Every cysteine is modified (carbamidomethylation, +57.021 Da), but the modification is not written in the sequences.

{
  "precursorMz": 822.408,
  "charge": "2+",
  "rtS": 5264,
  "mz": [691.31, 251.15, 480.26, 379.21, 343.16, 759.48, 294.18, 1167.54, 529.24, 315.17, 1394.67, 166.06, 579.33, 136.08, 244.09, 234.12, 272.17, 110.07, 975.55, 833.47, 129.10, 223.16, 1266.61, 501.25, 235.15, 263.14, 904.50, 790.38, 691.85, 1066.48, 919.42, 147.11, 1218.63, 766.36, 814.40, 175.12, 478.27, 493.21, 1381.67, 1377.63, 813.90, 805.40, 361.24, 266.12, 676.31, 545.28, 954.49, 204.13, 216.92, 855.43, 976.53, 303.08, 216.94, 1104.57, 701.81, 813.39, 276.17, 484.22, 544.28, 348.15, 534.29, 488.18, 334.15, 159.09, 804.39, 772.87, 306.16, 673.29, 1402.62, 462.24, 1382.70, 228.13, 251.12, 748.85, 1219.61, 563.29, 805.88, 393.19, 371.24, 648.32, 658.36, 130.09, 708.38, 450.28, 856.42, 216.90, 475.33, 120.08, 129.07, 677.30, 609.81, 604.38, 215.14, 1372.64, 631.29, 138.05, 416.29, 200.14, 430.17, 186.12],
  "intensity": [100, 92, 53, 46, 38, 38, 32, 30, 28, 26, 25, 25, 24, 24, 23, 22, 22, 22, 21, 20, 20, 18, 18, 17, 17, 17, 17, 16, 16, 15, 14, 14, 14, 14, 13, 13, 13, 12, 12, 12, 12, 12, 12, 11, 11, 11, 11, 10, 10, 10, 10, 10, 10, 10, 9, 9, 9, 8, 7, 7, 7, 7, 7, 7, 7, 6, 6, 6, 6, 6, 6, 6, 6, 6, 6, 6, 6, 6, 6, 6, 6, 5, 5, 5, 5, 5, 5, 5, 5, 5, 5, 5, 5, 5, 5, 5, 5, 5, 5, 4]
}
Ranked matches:
* VYYNEAAGNKYVPR (very likely)
Modified residues: none
Formula: C75H110N20O22
Monoisotopic mass: 1642.8104 Da
Matched intensity: 18%
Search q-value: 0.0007
Source protein: Tubulin beta-2A chain (TUBB2A, Q13885)
Specificity: one end was not made by the enzyme
Residues whose order the peaks leave open: G8-K10
Fragment matches: y1 = 175.12; y2 = 272.17; y3 = 371.24; y4 = 534.29; y7 = 833.47; y8 = 904.50; y9 = 975.55; y10 = 1104.57; y11 = 1218.63; y11²⁺ = 609.81; y12 = 1381.67; y13²⁺ = 772.87; b2 = 263.14; b12 = 1372.64; y10-NH3²⁺ = 544.28; a2 = 235.15; precursor-H2O²⁺ = 813.39; precursor-NH3²⁺ = 813.90; immonium Y = 136.08; precursor-NH3²⁺ isotope = 814.40

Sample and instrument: The analysed material came from Homo sapiens. Recorded for this sample: material: brain tissue; clinical group: idiopathic Parkinson's disease. Enzymatic digestion was performed using trypsin. For these measurements the instrument was Q Exactive HF and fragmentation was done by HCD.